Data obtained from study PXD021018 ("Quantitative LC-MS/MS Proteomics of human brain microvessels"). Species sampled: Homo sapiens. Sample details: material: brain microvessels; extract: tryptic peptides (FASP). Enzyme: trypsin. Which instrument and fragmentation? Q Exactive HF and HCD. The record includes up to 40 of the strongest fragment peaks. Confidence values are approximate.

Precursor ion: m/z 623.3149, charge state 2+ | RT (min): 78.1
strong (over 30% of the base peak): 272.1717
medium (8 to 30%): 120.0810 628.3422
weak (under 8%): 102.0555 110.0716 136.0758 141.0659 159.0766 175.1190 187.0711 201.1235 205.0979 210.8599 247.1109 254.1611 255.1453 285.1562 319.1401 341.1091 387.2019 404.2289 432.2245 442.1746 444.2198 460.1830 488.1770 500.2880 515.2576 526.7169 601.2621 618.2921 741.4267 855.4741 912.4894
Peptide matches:
* GEFGNLIAGDPR: 99%
Calculated monoisotopic mass: 1244.6149 Da; Precursor mass error: +0.2 ppm; Intensity explained: 88%; Observed mass: 1244.615 Da; Specificity: one end was not made by the enzyme
Identified fragments: 175.1190 y1, 272.1717 y2, 387.2019 y3, 444.2198 y4, 515.2576 y5, 628.3422 y6, 741.4267 y7, 855.4741 y8, 912.4894 y9, 187.0711 b2, 618.2921 b6, 254.1611 y2-H2O, 255.1453 y2-NH3, 488.1770 b5-NH3, 601.2621 b6-NH3, 159.0766 a2, 205.0979 int. FG, 285.1562 int. GNL, 319.1401 int. FGN, 432.2245 int. FGNL, 102.0555 immonium E, 120.0810 immonium F